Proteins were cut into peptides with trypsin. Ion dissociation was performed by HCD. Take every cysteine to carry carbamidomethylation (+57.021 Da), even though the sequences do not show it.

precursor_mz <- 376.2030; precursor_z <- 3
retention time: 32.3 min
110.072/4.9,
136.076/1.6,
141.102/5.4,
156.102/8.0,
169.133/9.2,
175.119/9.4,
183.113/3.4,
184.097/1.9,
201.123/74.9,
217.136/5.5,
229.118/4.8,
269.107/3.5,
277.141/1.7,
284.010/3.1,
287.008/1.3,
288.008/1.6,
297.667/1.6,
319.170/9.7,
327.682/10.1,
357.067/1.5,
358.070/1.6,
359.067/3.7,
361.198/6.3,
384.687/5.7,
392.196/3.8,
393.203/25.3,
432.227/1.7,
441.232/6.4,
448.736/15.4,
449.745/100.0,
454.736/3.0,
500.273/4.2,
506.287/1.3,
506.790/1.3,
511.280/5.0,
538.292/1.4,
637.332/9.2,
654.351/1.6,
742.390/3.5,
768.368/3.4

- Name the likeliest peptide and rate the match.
  DILMHRWR, 99%

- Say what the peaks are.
  449.745 y6++, 201.123 a2, 393.203 y5++, 327.682 y4++, 319.170 y4-NH3++, 175.119 y1, 637.332 y4-NH3, 441.232 y6-NH3++, 361.198 y2, 384.687 y5-NH3++, 110.072 imm(H), 229.118 b2, 500.273 y3-NH3, 269.107 MH internal, 768.368 y5-NH3, 538.292 LMHR internal, 506.790 y7++ 13C, 506.287 y7++

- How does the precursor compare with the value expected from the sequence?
  Error +0.5 ppm vs. calculated m/z 376.2028.